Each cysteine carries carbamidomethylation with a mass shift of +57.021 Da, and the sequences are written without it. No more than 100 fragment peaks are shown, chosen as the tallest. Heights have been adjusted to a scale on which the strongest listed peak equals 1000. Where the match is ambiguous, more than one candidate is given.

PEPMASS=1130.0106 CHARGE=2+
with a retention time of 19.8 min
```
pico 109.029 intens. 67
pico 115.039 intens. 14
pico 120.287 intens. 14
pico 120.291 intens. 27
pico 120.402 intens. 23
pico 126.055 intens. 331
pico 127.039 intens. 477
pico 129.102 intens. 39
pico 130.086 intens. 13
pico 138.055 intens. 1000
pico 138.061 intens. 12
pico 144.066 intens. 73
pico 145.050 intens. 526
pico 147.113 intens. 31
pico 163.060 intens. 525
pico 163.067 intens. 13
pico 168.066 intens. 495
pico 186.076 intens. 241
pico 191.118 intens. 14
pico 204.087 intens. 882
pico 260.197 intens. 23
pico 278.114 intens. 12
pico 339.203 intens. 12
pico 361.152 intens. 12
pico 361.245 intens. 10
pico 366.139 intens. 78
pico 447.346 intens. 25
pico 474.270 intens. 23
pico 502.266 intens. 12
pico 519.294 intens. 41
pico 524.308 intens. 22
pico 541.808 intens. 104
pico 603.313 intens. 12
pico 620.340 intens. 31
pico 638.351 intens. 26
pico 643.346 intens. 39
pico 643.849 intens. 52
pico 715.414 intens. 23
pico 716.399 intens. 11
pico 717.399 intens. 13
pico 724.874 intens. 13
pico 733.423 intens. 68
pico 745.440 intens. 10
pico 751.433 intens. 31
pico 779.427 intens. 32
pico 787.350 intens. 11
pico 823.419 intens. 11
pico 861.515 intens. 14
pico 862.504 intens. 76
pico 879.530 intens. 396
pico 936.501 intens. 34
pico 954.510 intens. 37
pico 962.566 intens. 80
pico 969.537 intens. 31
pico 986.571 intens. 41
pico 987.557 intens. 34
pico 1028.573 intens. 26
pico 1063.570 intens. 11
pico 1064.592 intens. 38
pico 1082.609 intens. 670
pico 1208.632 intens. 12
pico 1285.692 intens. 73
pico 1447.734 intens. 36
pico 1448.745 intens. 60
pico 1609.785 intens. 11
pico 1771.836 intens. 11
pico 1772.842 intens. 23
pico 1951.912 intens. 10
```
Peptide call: KLN[Glycan:HexNAc2Hex6]YTLK selected as M+1 90%
PTMs: an N-glycan of composition HexNAc2Hex6 on N3
Molecular formula: C93H156N12O51
Monoisotopic mass: 2256.9982 Da
Explained intensity: 64%
Protein: Aminopeptidase N (Anpep, P97449)
Precursor neutral mass: 2258.007 Da (M+1 peak)
Fragment ions: y1 +K at 147.113 | y2 +L at 260.197 | y3 +T at 361.245 | y4 +Y at 524.308 | y5 +N at 638.351 | y6 +L at 751.433 | b4 at 519.294 | b5 +T at 620.340 | b6 +L at 733.423 | y1-H2O at 129.102 | y1-NH3 at 130.086 | b3-NH3 at 339.203 | b4-NH3 at 502.266 | b5-NH3 at 603.313 | b6-H2O at 715.414 | b6-NH3 at 716.399 | ox HexNAc fragment at 138.055 | ox HexNAc fragment at 144.066 | ox HexNAc-2H2O at 168.066 | ox HexNAc-H2O at 186.076 | ox HexNAc at 204.087 | ox HexHexNAc at 366.139 | Y1^2+ at 541.808 | Y2^2+ at 643.346 | Y0 at 879.530 | Y1 at 1082.609 | Y2 at 1285.692 | Y3 at 1447.734 | Y4 at 1609.785 | Y5 at 1771.836 | internal NY at 278.114 | Y2^2+ iso1 at 643.849 | b6-NH3 iso1 at 717.399 | Y3 iso1 at 1448.745 | Y5 iso1 at 1772.842

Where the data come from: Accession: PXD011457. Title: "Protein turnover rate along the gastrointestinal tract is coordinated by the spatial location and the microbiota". Species: Mus musculus. The proteins were cleaved with trypsin. Note that fragmentation was by HCD.